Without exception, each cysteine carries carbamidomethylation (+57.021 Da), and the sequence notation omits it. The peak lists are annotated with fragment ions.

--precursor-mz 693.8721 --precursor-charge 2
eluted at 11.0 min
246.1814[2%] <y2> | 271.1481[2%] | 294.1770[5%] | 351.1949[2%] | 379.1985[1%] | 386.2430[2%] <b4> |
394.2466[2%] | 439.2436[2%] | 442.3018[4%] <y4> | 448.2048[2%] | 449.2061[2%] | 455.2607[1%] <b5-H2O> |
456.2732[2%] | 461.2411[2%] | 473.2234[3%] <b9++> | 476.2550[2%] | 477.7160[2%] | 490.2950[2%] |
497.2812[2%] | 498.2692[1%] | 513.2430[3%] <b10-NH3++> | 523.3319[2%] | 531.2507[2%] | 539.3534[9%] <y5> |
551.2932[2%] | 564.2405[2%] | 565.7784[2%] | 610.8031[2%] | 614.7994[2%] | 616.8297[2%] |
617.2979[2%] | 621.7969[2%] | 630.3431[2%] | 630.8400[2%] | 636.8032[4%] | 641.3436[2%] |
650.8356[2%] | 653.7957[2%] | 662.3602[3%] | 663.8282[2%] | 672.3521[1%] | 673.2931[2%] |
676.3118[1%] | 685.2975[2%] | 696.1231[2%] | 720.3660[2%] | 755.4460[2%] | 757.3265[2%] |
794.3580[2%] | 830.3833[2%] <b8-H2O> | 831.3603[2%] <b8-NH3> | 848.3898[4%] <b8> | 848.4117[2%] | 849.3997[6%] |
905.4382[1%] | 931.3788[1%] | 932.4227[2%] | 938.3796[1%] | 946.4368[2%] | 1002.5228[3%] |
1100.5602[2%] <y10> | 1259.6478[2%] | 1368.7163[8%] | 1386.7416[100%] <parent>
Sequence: KGTVSCSQPPVVK
Conf.: 90%
Other candidates: nothing close
Molecular formula: C59H103N17O19S; Precursor mass error: -2.9 ppm; Bond coverage: 5 of 12; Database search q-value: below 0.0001; Stretches of unproven order: K1-T3, S5-Q8, P10-V11, V12-K13

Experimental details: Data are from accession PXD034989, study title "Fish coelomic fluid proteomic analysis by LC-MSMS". For digestion, trypsin was used. Data acquired on timsTOF Pro.